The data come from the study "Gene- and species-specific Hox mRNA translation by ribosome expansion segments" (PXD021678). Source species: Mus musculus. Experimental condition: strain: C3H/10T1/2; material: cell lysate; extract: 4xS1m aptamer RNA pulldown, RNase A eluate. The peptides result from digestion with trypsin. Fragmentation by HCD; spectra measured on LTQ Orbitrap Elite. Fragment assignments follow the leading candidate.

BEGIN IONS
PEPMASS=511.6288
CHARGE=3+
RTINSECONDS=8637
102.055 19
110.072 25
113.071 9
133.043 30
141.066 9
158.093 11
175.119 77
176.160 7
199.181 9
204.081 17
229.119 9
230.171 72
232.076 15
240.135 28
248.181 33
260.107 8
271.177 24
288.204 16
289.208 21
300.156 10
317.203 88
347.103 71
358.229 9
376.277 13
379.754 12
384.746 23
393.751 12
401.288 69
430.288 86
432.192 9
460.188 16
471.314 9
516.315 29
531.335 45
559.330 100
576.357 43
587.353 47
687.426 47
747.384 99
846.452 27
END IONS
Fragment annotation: 102.06 (Imm-E), 133.04 (Imm-C(cam)), 158.09 (y1-NH3), 175.12 (y1), 230.17 (whole tag), 271.18 (y2-NH3), 288.20 (y2), 300.16 (int ADL), 347.10 (int C(+57.02)AD), 384.75 (b5-H2O^2), 393.75 (b5^2), 401.29 (y3), 460.19 (int C(+57.02)ADL), 516.32 (y4), 587.35 (y5), 687.43 (b4), 747.38 (y6), 846.45 (y7)
First choice: SLEK(+229.16)VC(+57.02)ADLIR
Probability: 99%
Modifications: a TMT 6/10/11-plex tag on K4 and carbamidomethylation on C6
Monoisotopic mass: 1531.8595 Da
Mass error: +3.3 ppm
Explained intensity: 54%
Protein: Small ribosomal subunit protein uS10 (Rps20, P60867)
Measured neutral mass: 1531.865 Da
Residues whose order the peaks leave open: S1-K4